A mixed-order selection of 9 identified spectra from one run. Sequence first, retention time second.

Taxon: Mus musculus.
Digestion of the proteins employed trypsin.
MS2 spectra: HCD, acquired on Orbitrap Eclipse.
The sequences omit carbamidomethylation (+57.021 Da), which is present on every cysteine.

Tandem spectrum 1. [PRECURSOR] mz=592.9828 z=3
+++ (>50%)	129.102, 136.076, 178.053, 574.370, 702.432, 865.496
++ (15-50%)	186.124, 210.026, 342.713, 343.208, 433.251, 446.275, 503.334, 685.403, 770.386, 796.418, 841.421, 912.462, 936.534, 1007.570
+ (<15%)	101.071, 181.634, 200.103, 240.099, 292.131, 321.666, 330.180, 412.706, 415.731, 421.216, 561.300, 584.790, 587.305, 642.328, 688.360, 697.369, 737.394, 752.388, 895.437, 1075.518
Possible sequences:
1. GKAQQEQAAYQASLRK (high, 99%)
Fragment annotation: 101.071 [immonium Q] | 129.102 [y1-H2O] | 136.076 [immonium Y] | 186.124 [b2] | 200.103 [internal-AQ] | 292.131 [internal-YQ] | 321.666 [b6^2] | 342.713 [y6-H2O^2] | 343.208 [y6-NH3^2] | 412.706 [b8-NH3^2] | 421.216 [b8^2] | 433.251 [y7^2] | 503.334 [y4] | 574.370 [y5] | 642.328 [b6] | 685.403 [y6-NH3] | 688.360 [y12-NH3^2] | 702.432 [y6] | 752.388 [y13-NH3^2] | 770.386 [b7] | 796.418 [y14^2] | 841.421 [b8] | 865.496 [y7] | 895.437 [b9-NH3] | 912.462 [b9] | 936.534 [y8] | 1007.570 [y9] | 1075.518 [b10]
Recorded at 21.7 min

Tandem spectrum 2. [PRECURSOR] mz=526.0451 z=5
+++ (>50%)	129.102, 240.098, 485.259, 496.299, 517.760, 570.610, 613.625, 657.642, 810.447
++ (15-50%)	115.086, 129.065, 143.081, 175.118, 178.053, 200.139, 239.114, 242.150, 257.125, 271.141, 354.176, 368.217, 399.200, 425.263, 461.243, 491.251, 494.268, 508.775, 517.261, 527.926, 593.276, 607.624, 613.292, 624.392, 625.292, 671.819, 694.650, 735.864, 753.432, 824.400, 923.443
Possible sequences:
1. AAQQQEDQEQKDEESEEKALHR (high, 99%)
Fragment annotation: 115.086 [a2] | 143.081 [b2] | 175.118 [y1] | 271.141 [b3] | 368.217 [y6-H2O^2] | 399.200 [b4] | 425.263 [y3] | 485.259 [y8^2] | 496.299 [y4] | 624.392 [y5] | 657.642 [y16^3] | 671.819 [y11^2] | 735.864 [y12^2] | 753.432 [y6]
Recorded at 22.3 min

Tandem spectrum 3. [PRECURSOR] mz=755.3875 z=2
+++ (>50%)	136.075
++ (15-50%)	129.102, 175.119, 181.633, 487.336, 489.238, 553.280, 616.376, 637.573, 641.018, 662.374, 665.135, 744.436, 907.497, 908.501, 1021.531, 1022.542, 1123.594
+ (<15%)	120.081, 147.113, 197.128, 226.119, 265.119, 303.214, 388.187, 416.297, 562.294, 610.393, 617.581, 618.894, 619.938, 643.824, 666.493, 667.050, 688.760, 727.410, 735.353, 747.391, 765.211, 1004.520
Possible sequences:
1. [-17.0265]-QLYTNYQEALKR (high, 99%)
Fragment annotation: 136.075 [immonium Y] | 175.119 [y1] | 197.128 [a2] | 265.119 [internal-YT] | 303.214 [y2] | 388.187 [b3] | 416.297 [y3] | 487.336 [y4] | 489.238 [b4] | 553.280 [y9-NH3^2] | 616.376 [y5] | 727.410 [y6-NH3] | 744.436 [y6] | 907.497 [y7] | 1004.520 [y8-NH3] | 1021.531 [y8]
Recorded at 40.6 min

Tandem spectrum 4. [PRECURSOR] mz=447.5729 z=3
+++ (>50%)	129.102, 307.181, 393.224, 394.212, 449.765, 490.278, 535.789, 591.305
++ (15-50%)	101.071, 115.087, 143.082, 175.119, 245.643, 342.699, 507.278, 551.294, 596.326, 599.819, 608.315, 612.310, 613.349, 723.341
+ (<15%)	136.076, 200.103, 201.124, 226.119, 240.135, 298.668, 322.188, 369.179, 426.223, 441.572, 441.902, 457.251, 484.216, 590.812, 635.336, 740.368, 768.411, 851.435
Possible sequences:
1. [-17.0265]-QKPRDDKPAFR (high, 99%)
Fragment annotation: 101.071 [immonium Q] | 175.119 [y1] | 240.135 [b2] | 245.643 [y4^2] | 322.188 [y2] | 393.224 [y3] | 426.223 [b7^2] | 441.572 [parent-H2O^3] | 441.902 [parent-NH3^3] | 484.216 [internal-PRDD] | 490.278 [y4] | 551.294 [y9^2] | 608.315 [b5] | 612.310 [internal-PRDDK] | 723.341 [b6] | 851.435 [b7]
Recorded at 20.3 min

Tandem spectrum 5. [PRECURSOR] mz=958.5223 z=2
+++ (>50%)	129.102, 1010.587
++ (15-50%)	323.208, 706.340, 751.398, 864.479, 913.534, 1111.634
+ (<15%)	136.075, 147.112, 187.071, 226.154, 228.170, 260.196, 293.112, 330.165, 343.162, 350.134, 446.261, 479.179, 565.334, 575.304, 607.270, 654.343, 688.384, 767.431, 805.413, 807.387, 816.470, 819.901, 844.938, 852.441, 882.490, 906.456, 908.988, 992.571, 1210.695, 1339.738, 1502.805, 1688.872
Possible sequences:
1. VKGEYEVTPPKLEGELK (high, 99%)
Fragment annotation: 129.102 [y1-H2O] | 136.075 [immonium Y] | 147.112 [y1] | 187.071 [internal-GE] | 226.154 [internal-PK] | 228.170 [b2] | 260.196 [y2] | 293.112 [internal-EY] | 323.208 [internal-PPK] | 330.165 [internal-EVT] | 350.134 [internal-GEY] | 446.261 [y4] | 479.179 [internal-GEYE] | 565.334 [internal-PPKLE] | 575.304 [y5] | 654.343 [internal-PKLEGE] | 688.384 [y6] | 706.340 [b6] | 805.413 [b7] | 844.938 [y15^2] | 906.456 [b8] | 908.988 [y16^2] | 913.534 [y8] | 992.571 [y9-H2O] | 1010.587 [y9] | 1111.634 [y10] | 1210.695 [y11] | 1339.738 [y12] | 1502.805 [y13] | 1688.872 [y15]
Recorded at 34.8 min

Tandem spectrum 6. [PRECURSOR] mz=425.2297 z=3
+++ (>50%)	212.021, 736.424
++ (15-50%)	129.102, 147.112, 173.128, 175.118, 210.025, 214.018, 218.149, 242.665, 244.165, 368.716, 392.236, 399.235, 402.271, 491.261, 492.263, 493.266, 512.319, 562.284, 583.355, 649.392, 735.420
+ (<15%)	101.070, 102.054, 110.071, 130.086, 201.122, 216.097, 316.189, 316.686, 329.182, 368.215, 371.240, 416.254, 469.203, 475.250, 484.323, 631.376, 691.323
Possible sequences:
1. LREIAESQEAK (high, 99%)
Fragment annotation: 101.070 [immonium Q] | 102.054 [immonium E] | 129.102 [y1-H2O] | 130.086 [y1-NH3] | 147.112 [y1] | 201.122 [y2-NH3] | 218.149 [y2] | 329.182 [y3-H2O] | 371.240 [a3] | 399.235 [b3] | 475.250 [y4] | 484.323 [a4] | 512.319 [b4] | 562.284 [y5] | 583.355 [b5] | 691.323 [y6]
Recorded at 20.7 min

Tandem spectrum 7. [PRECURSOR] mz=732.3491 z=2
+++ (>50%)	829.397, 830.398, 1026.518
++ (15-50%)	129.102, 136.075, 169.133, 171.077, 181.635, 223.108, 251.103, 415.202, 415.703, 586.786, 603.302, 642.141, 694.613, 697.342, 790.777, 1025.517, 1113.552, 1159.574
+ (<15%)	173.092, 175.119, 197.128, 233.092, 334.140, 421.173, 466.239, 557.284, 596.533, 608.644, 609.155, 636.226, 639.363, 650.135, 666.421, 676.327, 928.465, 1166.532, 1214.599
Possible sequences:
1. YSTSPVPEHFGSR (high, 99%)
Fragment annotation: 136.075 [immonium Y] | 175.119 [y1] | 223.108 [a2] | 233.092 [b2-H2O] | 251.103 [b2] | 334.140 [b3-H2O] | 415.202 [y7^2] | 421.173 [b4-H2O] | 466.239 [y4] | 603.302 [y5] | 829.397 [y7] | 928.465 [y8] | 1025.517 [y9]
Recorded at 28.7 min

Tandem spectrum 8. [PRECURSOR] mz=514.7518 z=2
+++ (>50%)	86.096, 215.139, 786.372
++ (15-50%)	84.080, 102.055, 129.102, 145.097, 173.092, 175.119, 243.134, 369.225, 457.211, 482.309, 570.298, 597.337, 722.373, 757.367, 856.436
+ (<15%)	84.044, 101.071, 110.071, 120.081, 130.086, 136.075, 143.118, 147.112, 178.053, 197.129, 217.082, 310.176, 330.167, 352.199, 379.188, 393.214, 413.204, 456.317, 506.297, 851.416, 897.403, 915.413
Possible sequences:
1. LESELM[+15.9949]YK (high, 99%)
Fragment annotation: 84.044 [immonium E-H2O] | 84.080 [immonium K-NH3] | 86.096 [immonium L/I] | 102.055 [immonium E] | 129.102 [y1-H2O] | 130.086 [y1-NH3] | 136.075 [immonium Y] | 147.112 [y1] | 215.139 [a2] | 217.082 [internal-ES] | 243.134 [b2] | 310.176 [y2] | 330.167 [b3] | 393.214 [y3-CH4SO] | 457.211 [y3] | 506.297 [y4-CH4SO] | 570.298 [y4] | 722.373 [y6-CH4SO] | 786.372 [y6] | 851.416 [y7-CH4SO] | 897.403 [y7-H2O] | 915.413 [y7]
Likely co-fragmented peptide: TAVCDIPPR, 2+, precursor 514.76. Ions: 173.092 [b2] | 175.119 [y1] | 369.225 [y3] | 482.309 [y4] | 597.337 [y5] | 757.367 [y6] | 856.436 [y7]
Recorded at 27.3 min

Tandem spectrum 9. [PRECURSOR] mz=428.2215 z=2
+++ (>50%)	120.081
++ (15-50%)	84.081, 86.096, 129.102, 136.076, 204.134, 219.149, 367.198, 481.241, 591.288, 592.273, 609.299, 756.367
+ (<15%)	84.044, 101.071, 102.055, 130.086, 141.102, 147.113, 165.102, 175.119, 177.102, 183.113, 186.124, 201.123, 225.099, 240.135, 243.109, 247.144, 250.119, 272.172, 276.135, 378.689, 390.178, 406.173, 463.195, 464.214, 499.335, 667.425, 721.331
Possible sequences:
1. VFQNYGK (high, 99%)
Fragment annotation: 84.044 [immonium Q-NH3] | 84.081 [immonium K-NH3] | 101.071 [immonium Q] | 120.081 [immonium F] | 129.102 [y1-H2O] | 130.086 [y1-NH3] | 136.076 [immonium Y] | 147.113 [y1] | 186.124 [y2-H2O] | 204.134 [y2] | 219.149 [a2] | 243.109 [internal-QN] | 247.144 [b2] | 276.135 [internal-FQ] | 367.198 [y3] | 378.689 [y6^2] | 390.178 [internal-FQN] | 406.173 [internal-QNY] | 463.195 [internal-QNYG] | 464.214 [y4-NH3] | 481.241 [y4] | 592.273 [y5-NH3] | 609.299 [y5] | 756.367 [y6]
Recorded at 22.1 min